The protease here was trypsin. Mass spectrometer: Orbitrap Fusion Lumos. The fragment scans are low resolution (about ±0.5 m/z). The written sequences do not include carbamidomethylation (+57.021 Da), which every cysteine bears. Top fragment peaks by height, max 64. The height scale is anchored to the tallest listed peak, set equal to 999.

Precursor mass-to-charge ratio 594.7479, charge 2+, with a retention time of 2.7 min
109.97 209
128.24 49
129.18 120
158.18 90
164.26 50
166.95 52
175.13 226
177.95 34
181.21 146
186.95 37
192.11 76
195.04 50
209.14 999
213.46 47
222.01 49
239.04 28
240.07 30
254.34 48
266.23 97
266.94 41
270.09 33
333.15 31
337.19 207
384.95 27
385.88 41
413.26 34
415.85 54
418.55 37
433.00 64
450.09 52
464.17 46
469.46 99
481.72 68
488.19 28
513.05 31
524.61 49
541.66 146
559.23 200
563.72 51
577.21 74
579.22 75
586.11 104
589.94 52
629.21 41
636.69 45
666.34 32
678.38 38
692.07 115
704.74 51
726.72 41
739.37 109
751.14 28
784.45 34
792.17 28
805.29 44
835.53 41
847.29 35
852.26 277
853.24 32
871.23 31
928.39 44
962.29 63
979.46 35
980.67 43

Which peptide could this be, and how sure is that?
{"AHQCLECDR": "confident, 99%"}

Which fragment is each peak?
209.14  b2
852.26  y6
175.13  y1
109.97  H immonium
337.19  b3
559.23  y8^2
181.21  a2
739.37  b6
158.18  y1-NH3
579.22  y4
450.09  y3
853.24  y6 isotope

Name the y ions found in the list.
y1, y3, y4, y6 and y8.